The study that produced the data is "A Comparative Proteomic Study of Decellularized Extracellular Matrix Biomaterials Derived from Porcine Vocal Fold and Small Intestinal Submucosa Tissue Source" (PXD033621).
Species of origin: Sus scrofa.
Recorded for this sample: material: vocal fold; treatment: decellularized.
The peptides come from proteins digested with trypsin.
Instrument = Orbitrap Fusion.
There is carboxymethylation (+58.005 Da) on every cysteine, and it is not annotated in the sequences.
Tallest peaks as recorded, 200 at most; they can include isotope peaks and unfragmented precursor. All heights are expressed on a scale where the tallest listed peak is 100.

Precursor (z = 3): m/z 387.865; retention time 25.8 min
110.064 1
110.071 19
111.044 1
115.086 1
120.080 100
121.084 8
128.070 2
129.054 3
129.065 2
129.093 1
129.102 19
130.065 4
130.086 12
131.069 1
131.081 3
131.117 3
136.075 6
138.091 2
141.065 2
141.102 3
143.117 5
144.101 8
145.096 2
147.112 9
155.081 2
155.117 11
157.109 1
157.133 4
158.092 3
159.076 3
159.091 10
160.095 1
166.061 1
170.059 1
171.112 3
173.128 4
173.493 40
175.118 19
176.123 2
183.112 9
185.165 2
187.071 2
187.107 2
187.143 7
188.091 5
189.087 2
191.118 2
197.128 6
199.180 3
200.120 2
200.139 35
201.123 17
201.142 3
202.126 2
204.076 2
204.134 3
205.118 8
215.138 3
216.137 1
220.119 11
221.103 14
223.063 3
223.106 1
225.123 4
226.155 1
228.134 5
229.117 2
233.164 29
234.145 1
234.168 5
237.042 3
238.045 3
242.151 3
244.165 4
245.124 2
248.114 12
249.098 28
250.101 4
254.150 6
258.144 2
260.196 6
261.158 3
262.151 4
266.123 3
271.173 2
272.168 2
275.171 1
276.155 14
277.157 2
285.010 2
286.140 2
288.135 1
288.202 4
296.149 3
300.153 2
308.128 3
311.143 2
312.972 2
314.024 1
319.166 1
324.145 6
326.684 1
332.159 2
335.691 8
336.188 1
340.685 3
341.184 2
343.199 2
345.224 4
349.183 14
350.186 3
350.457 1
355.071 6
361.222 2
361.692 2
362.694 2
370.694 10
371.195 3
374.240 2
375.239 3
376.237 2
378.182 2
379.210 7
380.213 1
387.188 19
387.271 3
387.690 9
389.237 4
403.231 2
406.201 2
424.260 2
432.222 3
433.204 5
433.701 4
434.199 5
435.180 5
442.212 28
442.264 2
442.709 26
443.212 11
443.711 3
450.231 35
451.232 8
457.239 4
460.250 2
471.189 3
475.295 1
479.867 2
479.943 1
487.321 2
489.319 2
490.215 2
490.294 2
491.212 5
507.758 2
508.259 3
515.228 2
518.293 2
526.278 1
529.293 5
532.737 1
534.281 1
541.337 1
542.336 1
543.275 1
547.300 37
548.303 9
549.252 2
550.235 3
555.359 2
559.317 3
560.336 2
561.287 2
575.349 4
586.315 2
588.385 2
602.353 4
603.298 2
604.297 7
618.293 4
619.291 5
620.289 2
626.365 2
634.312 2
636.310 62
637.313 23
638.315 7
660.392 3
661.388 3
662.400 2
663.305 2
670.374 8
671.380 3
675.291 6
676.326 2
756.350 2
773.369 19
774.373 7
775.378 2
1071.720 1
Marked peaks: y1 +R = 175.118, y2 +S = 262.151, y3 +S = 349.183, y4 +T = 450.231, y5 +W = 636.310, y6 +H = 773.369, y8^2 +IQ = 507.758, b2 +FI = 261.158, b4 +QH = 526.278, y1-H2O = 157.109, y1-NH3 = 158.092, y2-NH3 = 245.124, y3-NH3 = 332.159, y4-H2O = 432.222, y4-NH3 = 433.204, y6-H2O^2 = 378.182, b7-NH3^2 = 442.212, a2 = 233.164, a3 = 361.222, int(TS) = 189.087, int(IQ) = 242.151, int(QH) = 266.123, int(WT) = 288.135, int(HW-CO) = 296.149, int(HW) = 324.145, int(IQH) = 379.210, Imm-H = 110.071, Imm-F = 120.080, Imm-W = 159.091, Imm-F+i = 121.084, Imm-W+i = 160.095, y1+i = 176.123, a2+i = 234.168, y3+i = 350.186, int(IQH)+i = 380.213, y4+i = 451.232, y8^2+i = 508.259, y5+i = 637.313, y5+2i = 638.315, y6+i = 774.373, y6+2i = 775.378
Sequence: FIQHWTSSR
Match confidence: high, 99%
Not ruled out: none in contention
Mods: none
Calculated monoisotopic mass: 1160.5727 Da
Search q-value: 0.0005
Neutral mass: 1160.573 Da
Residues the ladder does not order: none